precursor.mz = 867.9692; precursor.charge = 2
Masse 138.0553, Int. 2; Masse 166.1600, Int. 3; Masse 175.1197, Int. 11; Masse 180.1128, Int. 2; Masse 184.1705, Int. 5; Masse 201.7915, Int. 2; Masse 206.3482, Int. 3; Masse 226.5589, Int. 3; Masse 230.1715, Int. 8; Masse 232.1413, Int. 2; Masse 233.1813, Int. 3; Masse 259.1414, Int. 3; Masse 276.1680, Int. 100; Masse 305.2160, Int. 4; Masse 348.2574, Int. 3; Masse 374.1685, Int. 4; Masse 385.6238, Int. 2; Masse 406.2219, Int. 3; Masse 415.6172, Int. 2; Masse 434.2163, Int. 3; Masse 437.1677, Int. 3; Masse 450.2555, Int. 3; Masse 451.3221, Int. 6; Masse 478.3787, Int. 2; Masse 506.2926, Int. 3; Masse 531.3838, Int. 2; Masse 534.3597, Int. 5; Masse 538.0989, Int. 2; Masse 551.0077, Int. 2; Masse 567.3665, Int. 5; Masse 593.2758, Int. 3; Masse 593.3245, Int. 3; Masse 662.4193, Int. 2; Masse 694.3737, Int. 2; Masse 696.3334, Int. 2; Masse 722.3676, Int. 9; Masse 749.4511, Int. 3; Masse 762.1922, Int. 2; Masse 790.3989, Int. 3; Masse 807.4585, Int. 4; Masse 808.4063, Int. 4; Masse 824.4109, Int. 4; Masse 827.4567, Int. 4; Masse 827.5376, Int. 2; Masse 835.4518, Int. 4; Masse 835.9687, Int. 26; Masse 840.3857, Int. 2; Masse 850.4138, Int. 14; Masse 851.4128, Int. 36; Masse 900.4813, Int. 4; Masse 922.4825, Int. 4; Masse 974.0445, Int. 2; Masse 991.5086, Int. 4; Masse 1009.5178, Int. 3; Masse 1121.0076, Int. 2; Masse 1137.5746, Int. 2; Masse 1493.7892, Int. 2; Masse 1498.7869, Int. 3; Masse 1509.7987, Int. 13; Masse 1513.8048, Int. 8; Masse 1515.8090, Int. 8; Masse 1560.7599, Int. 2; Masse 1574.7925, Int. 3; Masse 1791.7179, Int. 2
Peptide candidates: {"[TMTpro]-SNSEISSQM[Oxidation]K[TMTpro]": "good, 90%"}
PTMs: a TMTpro tag on the N-terminus, oxidation on M9 and a TMTpro tag on K10 | Elemental formula: C59[13C]14H125N15[15N]4O26S | Monoisotopic mass: 1733.9115 Da | Error: +7.1 ppm | Matched intensity: 23% | Backbone bonds with an ion: 8 of 9 | Protein match: Adenomatous polyposis coli protein (Apc, Q61315)
Assignments: 451.32 y1 | 900.48 y5 | 506.29 b2 | 593.32 b3 | 722.37 b4 | 835.45 b5 | 922.48 b6 | 1009.52 b7 | 1137.57 b8 | 534.36 y2-CH4SO | 662.42 y3-CH4SO | 749.45 y4-CH4SO | 991.51 b7-H2O | 694.37 a4 | 807.46 a5 | 835.97 precursor-CH4SO++ | 305.22 whole tag

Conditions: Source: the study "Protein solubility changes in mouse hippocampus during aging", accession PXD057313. Sample species: Mus musculus. The sample: run type: fraction series; material: hippocampus; fraction: 40. Digestion: trypsin. Fragmentation: HCD; instrument: Orbitrap Exploris 480.